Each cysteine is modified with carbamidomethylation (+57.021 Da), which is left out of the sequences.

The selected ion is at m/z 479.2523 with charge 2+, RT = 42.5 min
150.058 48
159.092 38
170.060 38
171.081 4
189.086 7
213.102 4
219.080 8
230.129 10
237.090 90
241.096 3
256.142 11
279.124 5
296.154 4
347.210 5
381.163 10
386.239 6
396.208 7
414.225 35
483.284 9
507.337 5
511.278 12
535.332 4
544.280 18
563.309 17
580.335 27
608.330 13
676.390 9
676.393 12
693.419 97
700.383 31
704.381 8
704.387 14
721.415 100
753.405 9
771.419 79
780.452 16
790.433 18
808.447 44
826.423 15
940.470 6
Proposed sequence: WARPPISM [99%]
Modifications: none
Chemical formula: C44H68N12O10S
Calculated monoisotopic mass: 956.4902 Da
Error: -0.2 ppm
Measured neutral mass: 956.490 Da
Termini: one end was not made by the enzyme
Order not shown by the fragments: none
Ion assignments:
150.058 48 y1
159.092 38 Imm-W
170.060 38 unknown
171.081 4 unknown
189.086 7 unknown
213.102 4 unknown
219.080 8 y2-H2O
230.129 10 a2
237.090 90 y2
241.096 3 unknown
256.142 11 b4²⁺
279.124 5 unknown
296.154 4 b5-NH3²⁺
347.210 5 unknown
381.163 10 unknown
386.239 6 unknown
396.208 7 unknown
414.225 35 b3
483.284 9 a4
507.337 5 unknown
511.278 12 b4
535.332 4 unknown
544.280 18 y5
563.309 17 unknown
580.335 27 a5
608.330 13 b5
676.390 9 unknown
676.393 12 unknown
693.419 97 a6
700.383 31 y6
704.381 8 unknown
704.387 14 b6-NH3
721.415 100 b6
753.405 9 y7-H2O
771.419 79 y7
780.452 16 a7
790.433 18 b7-H2O
808.447 44 b7
826.423 15 unknown
940.470 6 unknown

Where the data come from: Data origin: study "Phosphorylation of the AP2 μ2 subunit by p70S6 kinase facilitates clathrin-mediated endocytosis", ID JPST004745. Sample origin: Rattus rattus. The digest was prepared with trypsin. The mass spectrometer was LTQ Orbitrap Elite.